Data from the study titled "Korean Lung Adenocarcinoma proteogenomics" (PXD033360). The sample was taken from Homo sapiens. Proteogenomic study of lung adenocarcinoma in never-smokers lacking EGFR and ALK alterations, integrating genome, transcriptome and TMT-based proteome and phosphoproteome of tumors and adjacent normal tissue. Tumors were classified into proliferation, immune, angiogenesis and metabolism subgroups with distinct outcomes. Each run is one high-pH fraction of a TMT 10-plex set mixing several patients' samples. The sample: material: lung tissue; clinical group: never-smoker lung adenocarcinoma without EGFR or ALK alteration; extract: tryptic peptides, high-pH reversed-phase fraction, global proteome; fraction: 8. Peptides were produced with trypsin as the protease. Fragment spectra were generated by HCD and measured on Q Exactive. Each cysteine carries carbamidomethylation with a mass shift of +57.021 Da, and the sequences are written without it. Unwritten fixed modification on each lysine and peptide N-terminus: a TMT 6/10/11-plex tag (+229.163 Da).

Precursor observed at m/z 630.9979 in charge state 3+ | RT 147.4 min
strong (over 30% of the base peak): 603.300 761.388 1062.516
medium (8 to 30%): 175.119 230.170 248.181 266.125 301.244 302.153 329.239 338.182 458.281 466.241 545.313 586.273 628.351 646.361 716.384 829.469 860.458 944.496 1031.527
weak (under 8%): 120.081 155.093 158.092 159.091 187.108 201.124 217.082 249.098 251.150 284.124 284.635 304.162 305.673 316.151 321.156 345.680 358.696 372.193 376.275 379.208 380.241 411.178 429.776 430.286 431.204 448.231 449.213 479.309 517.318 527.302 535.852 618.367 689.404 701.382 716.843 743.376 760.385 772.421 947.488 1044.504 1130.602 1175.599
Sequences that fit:
  VESTDVSDLLHQYR, probability 99%
Modified residues: only the fixed ones
Chemical formula: C79[13C]4H132N21[15N]O28
Theoretical neutral mass: 1889.9686 Da
Error: +1.7 ppm
Backbone bonds with an ion: 13 of 13
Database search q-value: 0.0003
Peaks accounted for: 761.39 is b5 | 603.30 is y4 | 1062.52 is b8 | 716.38 is y5 | 466.24 is y3 | 458.28 is b2 | 230.17 is cleaved tag | 1031.53 is y8 | 175.12 is y1 | 302.15 is y4++ | 829.47 is y6 | 329.24 is b1 | 545.31 is b3 | 266.13 is internal HQ | 646.36 is b4 | 338.18 is y2 | 944.50 is y7 | 860.46 is b6 | 586.27 is y4-NH3 | 301.24 is a1 | 628.35 is b4-H2O | 158.09 is y1-NH3 | 251.15 is internal LH | 1175.60 is b9 | 527.30 is b3-H2O | 358.70 is y5++ | 449.21 is y3-NH3 | 187.11 is internal VS | 430.29 is a2 | 743.38 is b5-H2O | 618.37 is a4 | 448.23 is y3-H2O | 379.21 is internal LHQ | 316.15 is internal TDV | 1130.60 is y9 | 1044.50 is b8-H2O | 947.49 is b7 | 321.16 is y2-NH3 | 517.32 is a3 | 217.08 is internal ES